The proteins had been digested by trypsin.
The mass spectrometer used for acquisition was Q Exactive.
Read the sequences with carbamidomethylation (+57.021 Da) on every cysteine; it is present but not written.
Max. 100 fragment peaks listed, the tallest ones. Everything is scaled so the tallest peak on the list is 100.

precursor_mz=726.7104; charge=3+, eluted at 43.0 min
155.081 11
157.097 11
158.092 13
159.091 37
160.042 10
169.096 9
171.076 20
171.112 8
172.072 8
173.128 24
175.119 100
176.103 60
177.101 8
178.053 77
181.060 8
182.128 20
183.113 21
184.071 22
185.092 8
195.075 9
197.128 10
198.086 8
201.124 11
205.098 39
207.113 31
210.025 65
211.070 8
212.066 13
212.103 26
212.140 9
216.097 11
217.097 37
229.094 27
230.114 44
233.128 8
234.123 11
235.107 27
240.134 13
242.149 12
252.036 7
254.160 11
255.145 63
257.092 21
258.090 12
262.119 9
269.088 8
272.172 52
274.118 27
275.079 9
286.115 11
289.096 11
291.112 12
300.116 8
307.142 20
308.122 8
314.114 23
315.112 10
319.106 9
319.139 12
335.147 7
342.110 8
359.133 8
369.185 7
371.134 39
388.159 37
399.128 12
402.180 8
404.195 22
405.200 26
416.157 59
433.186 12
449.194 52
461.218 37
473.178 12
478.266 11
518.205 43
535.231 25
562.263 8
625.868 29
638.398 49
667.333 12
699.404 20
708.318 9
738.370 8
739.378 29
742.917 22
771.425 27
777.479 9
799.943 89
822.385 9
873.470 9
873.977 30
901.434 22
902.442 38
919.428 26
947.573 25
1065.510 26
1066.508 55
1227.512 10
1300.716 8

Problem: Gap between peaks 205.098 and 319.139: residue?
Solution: That is a gap of 114.041, so it matches asparagine (N) (residue mass 114.043).

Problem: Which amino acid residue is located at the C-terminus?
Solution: Arginine (R).

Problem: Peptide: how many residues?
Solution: 22 residues.

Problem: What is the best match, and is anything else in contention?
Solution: FGNNFGGSFGGTAGIRPVAVPR
How sure: 0.99

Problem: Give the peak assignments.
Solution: y1 (175.12), y2 (272.17), y6 (638.40), y13++ (625.87), y14++ (699.40), y15++ (742.92), y16++ (771.43), y17++ (799.94), y18++ (873.47), b2 (205.10), b3 (319.14), b4 (433.19), y1-NH3 (158.09), y2-H2O (254.16), y2-NH3 (255.15), y7-NH3 (777.48), y9-NH3 (947.57), b4-NH3 (416.16), a2 (177.10), GGT-H2O internal (198.09), GTA-H2O internal (212.10), GGT internal (216.10), GTA internal (230.11), AGI internal (242.15), FGG internal (262.12), GNN internal (286.12)

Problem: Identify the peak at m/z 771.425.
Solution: At m/z 771.425: y16++, corresponding to the last 16 residues (GSFGGTAGIRPVAVPR), charge 2+.

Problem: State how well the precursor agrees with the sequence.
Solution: The mass error is -1.7 ppm, as the calculated m/z is 726.7116.

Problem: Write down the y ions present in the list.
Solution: y1, y2, y6, y13, y14, y15, y16, y17 and y18.

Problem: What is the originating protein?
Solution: Heterogeneous nuclear ribonucleoprotein M isoform X1 (hnrnpm.L, A0A1L8HW32), residues 641 to 662 (shared; other genes: 1).